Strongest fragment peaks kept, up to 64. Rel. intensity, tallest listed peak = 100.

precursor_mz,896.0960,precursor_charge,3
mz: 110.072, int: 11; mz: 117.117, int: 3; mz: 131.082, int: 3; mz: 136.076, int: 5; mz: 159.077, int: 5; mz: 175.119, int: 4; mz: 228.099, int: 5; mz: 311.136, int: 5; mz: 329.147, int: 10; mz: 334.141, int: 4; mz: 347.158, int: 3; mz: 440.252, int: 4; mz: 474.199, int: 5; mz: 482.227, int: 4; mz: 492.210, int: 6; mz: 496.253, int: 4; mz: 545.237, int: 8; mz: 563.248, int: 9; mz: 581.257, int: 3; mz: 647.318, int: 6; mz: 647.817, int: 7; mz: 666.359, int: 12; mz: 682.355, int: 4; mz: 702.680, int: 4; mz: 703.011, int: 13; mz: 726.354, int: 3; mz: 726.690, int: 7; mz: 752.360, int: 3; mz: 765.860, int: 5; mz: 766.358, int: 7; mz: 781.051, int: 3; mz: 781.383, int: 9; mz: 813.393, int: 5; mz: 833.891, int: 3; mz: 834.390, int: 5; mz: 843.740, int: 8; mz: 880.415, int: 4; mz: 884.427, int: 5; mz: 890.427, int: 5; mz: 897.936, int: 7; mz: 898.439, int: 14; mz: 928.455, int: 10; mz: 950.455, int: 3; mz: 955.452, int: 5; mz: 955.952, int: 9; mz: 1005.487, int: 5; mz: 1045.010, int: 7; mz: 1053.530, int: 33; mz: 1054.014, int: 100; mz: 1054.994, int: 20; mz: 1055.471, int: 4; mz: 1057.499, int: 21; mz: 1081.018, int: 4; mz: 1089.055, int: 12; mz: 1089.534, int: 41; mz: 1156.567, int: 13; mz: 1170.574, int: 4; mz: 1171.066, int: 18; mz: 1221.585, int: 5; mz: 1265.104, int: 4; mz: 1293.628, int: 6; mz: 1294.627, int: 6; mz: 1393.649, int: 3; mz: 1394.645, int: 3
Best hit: GTSTYAPVDKGNAMHVEFDAVSYAR
Probability correct: 99%
Could also be: none in contention
Modified residues: none
Precursor mass error: +6.3 ppm
Cleavages seen: 14 of 24
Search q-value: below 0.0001
Source protein: Heat shock protein, Hsp20 family (DVU_2442, Q729B0)
Position in protein: 51-75
Organism: Nitratidesulfovibrio vulgaris
Measured neutral mass: 2685.266 Da
Ion assignments:
imm. H	110.07
a2	131.08
imm. Y	136.08
b2	159.08
y1	175.12
b3-18	228.10
b4-18	329.15
int FDA	334.14
b4	347.16
int PVDK	440.25
b5-18	492.21
y4	496.25
b6-18	563.25
b6	581.26
y11^2	647.32
y11^2+i	647.82
y6	666.36
b15^2	765.86
b15^2+i	766.36
y7	781.38
y15^2	833.89
y15^2+i	834.39
p-17^3	890.43
y16^2	897.94
y16^2+i	898.44
y8	928.46
y17^2	955.45
y17^2+i	955.95
y9	1057.50
y10	1156.57
y11	1293.63
y11+i	1294.63
b14	1393.65
b14+i	1394.65

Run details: Organisms in this study: Nitratidesulfovibrio vulgaris str. Hildenborough and Methanococcus maripaludis S2. Sample conditions: material: whole cells; medium: CCMA medium, anaerobic, 37 °C; time: stationary phase. The digestion used trypsin. Measured on Orbitrap Exploris 480 (HCD).